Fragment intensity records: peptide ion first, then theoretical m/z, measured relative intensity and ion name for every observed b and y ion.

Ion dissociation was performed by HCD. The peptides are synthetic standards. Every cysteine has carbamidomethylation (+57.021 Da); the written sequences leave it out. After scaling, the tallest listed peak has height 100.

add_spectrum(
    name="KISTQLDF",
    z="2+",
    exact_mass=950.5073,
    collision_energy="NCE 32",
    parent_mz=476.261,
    mz=[166.0863, 242.1863, 279.6659, 281.1132, 329.2183, 558.3246, 671.4086, 786.4356],
    rel=[100, 10, 2, 40, 7, 32, 12, 40],
    label=["y1", "b2", "b5^2+", "y2", "b3", "b5", "b6", "b7"]
)

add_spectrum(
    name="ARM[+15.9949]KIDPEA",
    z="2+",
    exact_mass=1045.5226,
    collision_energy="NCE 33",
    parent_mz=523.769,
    mz=[219.0975, 316.1503, 366.1971, 414.7234, 431.1772, 479.2448, 488.2500, 503.2759, 616.3599, 731.3868],
    rel=[8, 100, 14, 9, 7, 38, 14, 5, 12, 89],
    label=["y2", "y3", "b6^2+", "b7^2+", "y4", "b8^2+", "y8^2+", "b4", "b5", "b6"]
)

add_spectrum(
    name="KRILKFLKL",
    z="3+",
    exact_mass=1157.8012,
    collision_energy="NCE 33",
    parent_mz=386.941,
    mz=[132.1019, 260.1969, 285.2033, 320.2368, 373.2809, 381.2678, 393.7711, 398.2874, 450.3131, 511.3715, 514.3606, 515.8604, 520.3494, 639.4664, 648.4443, 786.5349, 899.6189],
    rel=[74, 100, 30, 13, 22, 48, 30, 17, 22, 65, 9, 4, 26, 48, 13, 22, 22],
    label=["y1", "y2", "b2", "b5^2+", "y3", "y6^2+", "b6^2+", "b3", "b7^2+", "b4", "b8^2+", "y8^2+", "y4", "b5", "y5", "b6", "b7"]
)

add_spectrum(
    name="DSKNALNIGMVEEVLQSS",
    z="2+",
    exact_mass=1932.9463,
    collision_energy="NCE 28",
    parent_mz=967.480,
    mz=[106.0499, 193.0819, 321.1405, 331.1612, 434.2245, 445.2041, 457.2405, 516.2413, 522.7607, 533.2930, 572.2950, 629.3253, 636.8163, 662.3356, 701.3376, 743.3682, 750.8718, 791.3781, 807.4138, 856.4523, 871.4431, 890.4465, 913.4738, 914.9591, 1021.4871, 1044.5143, 1078.5085, 1143.5826, 1191.5925, 1272.6252, 1305.6355, 1401.6678, 1500.7363],
    rel=[13, 11, 86, 9, 52, 14, 13, 30, 6, 15, 13, 69, 25, 11, 90, 42, 66, 19, 21, 100, 28, 14, 18, 33, 4, 38, 16, 40, 8, 19, 8, 18, 17],
    label=["y1", "y2", "y3", "b3", "y4", "b4", "b9^2+", "b5", "b10^2+", "y5", "b11^2+", "b6", "b12^2+", "y6", "b13^2+", "b7", "b14^2+", "y7", "b15^2+", "b8", "b16^2+", "y8", "b9", "b17^2+", "y9", "b10", "y10", "b11", "y11", "b12", "y12", "b13", "b14"]
)

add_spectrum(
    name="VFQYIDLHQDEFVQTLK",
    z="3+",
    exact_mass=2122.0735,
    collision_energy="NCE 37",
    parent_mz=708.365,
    mz=[147.1128, 247.1441, 260.1969, 361.2445, 375.2027, 489.3031, 538.2660, 588.3715, 622.8171, 679.3591, 694.8277, 735.4399, 736.8726, 793.4147, 864.4825, 874.9464, 979.5095, 1107.5681, 1244.6270, 1357.7111, 1388.6481, 1472.7380, 1535.7166, 1585.8220],
    rel=[100, 85, 70, 82, 44, 49, 4, 29, 57, 13, 2, 18, 17, 9, 17, 10, 31, 37, 31, 6, 7, 10, 2, 3],
    label=["y1", "b2", "y2", "y3", "b3", "y4", "b4", "y5", "y10^2+", "y11^2+", "b11^2+", "y6", "y12^2+", "y13^2+", "y7", "y14^2+", "y8", "y9", "y10", "y11", "b11", "y12", "b12", "y13"]
)

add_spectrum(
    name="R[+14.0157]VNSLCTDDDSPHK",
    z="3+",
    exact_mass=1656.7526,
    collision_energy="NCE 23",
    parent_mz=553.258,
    mz=[147.1128, 234.6319, 284.1717, 292.6794, 349.6588, 372.6947, 381.2245, 407.1723, 423.2185, 457.6961, 468.2565, 471.2674, 537.7115, 583.2834, 584.3515, 698.3104, 744.3821, 756.3308, 813.3373, 914.3850, 1074.4156],
    rel=[3, 5, 5, 19, 11, 6, 6, 5, 3, 21, 5, 63, 34, 11, 100, 22, 30, 14, 44, 72, 43],
    label=["y1", "y4^2+", "y2", "b5^2+", "y6^2+", "b6^2+", "y3", "y7^2+", "b7^2+", "y8^2+", "y4", "b4", "y9^2+", "y5", "b5", "y6", "b6", "b13^2+", "y7", "y8", "y9"]
)

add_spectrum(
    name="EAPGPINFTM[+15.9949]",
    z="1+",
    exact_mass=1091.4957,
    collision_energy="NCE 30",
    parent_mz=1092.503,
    mz=[166.0532, 267.1009, 414.1693, 528.2123, 565.2980, 738.3491, 795.3705, 826.4094, 892.4233, 927.4570],
    rel=[5, 24, 4, 14, 4, 21, 7, 6, 100, 7],
    label=["y1", "y2", "y3", "y4", "b6", "y6", "y7", "b8", "y8", "b9"]
)

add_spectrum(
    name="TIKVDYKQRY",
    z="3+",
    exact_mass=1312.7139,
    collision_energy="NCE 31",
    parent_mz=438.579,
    mz=[182.0812, 215.1390, 297.6715, 338.1823, 379.2032, 436.7167, 442.3024, 466.2408, 486.2509, 550.2984, 557.3293, 594.3358, 606.8404, 757.3992, 872.4261, 971.4945],
    rel=[31, 12, 32, 9, 100, 12, 6, 81, 20, 94, 25, 31, 10, 14, 24, 16],
    label=["y1", "b2", "y4^2+", "y2", "y5^2+", "y6^2+", "b4", "y3", "y7^2+", "y8^2+", "b5", "y4", "y9^2+", "y5", "y6", "y7"]
)

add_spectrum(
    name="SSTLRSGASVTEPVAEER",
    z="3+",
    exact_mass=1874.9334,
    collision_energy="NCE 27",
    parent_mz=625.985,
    mz=[304.1616, 350.6848, 415.2061, 424.2170, 433.2041, 465.7300, 473.7513, 504.2412, 515.2642, 524.2751, 545.3042, 588.7964, 603.3097, 637.3228, 700.3624, 760.3948, 829.4050, 847.4268, 851.4420, 930.4527, 946.4952, 1029.5211, 1047.5430, 1176.5854],
    rel=[5, 50, 5, 3, 4, 2, 3, 15, 17, 10, 2, 5, 8, 1, 100, 6, 23, 15, 4, 21, 20, 6, 6, 15],
    label=["y2", "y6^2+", "y7^2+", "b9^2+", "y3", "y8^2+", "b10^2+", "y4", "y9^2+", "b11^2+", "b5", "b12^2+", "y5", "b13^2+", "y6", "b8", "y7", "b9", "y16^2+", "y8", "b10", "y9", "b11", "b12"]
)

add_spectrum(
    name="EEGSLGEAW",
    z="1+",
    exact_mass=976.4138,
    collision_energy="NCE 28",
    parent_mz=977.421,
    mz=[205.0972, 259.0925, 276.1343, 316.1139, 403.1460, 405.1768, 462.1983, 516.2300, 573.2515, 575.2824, 662.3144, 702.2941, 719.3359, 773.3312],
    rel=[56, 40, 95, 60, 64, 15, 51, 53, 49, 58, 15, 95, 31, 100],
    label=["y1", "b2", "y2", "b3", "b4", "y3", "y4", "b5", "b6", "y5", "y6", "b7", "y7", "b8"]
)

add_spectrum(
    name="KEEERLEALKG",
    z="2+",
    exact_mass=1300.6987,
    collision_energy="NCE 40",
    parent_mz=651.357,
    mz=[204.1343, 258.1448, 317.2183, 336.6692, 388.2554, 457.7325, 493.2511, 549.7931, 613.8406, 672.3311, 785.4152, 914.4578, 985.4949, 1044.5684, 1098.5790, 1173.6110],
    rel=[100, 7, 11, 4, 4, 21, 25, 4, 7, 14, 4, 57, 57, 18, 50, 18],
    label=["y2", "b2", "y3", "b5^2+", "y4", "b7^2+", "b8^2+", "b9^2+", "b10^2+", "b5", "b6", "b7", "b8", "y9", "b9", "y10"]
)

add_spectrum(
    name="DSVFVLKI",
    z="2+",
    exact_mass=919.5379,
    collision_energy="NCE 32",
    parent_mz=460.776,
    mz=[132.1019, 203.0663, 260.1969, 302.1347, 310.2125, 373.2809, 449.2031, 472.3493, 619.4178, 718.4861],
    rel=[47, 49, 100, 22, 6, 50, 18, 36, 94, 18],
    label=["y1", "b2", "y2", "b3", "y5^2+", "y3", "b4", "y4", "y5", "y6"]
)

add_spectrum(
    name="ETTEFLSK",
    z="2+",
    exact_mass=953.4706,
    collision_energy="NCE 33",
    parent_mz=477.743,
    mz=[147.1128, 231.0975, 234.1448, 347.2289, 362.6974, 494.2973, 623.3399, 724.3876, 825.4352],
    rel=[44, 37, 100, 41, 3, 68, 43, 50, 6],
    label=["y1", "b2", "y2", "y3", "y6^2+", "y4", "y5", "y6", "y7"]
)

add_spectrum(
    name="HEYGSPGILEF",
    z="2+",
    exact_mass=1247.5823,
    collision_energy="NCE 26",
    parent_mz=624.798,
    mz=[166.0863, 267.1088, 295.1288, 364.6536, 408.2129, 421.1956, 477.7376, 542.2589, 574.2256, 675.3712, 728.2998, 841.3839, 954.4680, 1083.5105],
    rel=[35, 3, 9, 3, 9, 16, 24, 6, 19, 10, 33, 100, 49, 24],
    label=["y1", "b2", "y2", "b7^2+", "y3", "b8^2+", "b9^2+", "b10^2+", "b5", "y6", "b7", "b8", "b9", "b10"]
)